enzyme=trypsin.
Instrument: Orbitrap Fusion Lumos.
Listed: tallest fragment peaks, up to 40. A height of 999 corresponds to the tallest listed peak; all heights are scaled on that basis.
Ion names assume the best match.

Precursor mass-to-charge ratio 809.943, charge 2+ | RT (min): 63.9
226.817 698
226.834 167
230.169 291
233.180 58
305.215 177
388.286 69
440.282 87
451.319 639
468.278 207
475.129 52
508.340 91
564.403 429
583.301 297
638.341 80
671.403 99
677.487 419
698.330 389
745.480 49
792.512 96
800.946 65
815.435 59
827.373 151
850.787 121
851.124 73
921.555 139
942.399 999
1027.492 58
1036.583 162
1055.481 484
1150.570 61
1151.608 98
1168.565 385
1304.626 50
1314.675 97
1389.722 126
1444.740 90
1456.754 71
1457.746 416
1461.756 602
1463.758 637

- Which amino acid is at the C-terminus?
  That is lysine (K).

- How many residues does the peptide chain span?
  Length: 8 residues.

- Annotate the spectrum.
    942.399 b5
  451.319 y1
  1055.481 b6
  564.403 y2
  677.487 y3
  698.330 b3
  1168.565 b7
  583.301 b2
  468.278 b1
  305.215 tag ion
  1036.583 y6
  827.373 b4
  921.555 y5
  1151.608 y7
  792.512 y4
  440.282 a1
  1027.492 a6
  475.129 DDED internal

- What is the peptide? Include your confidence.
  [+304.2071]-YDDEDILK[+304.2071], probability 0.99

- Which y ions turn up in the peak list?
  y1, y2, y3, y4, y5, y6 and y7.

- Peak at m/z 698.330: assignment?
  m/z 698.330 is due to b3, that is, the first 3 residues (YDD), charge 1+.

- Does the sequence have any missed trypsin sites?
  No missed cleavages.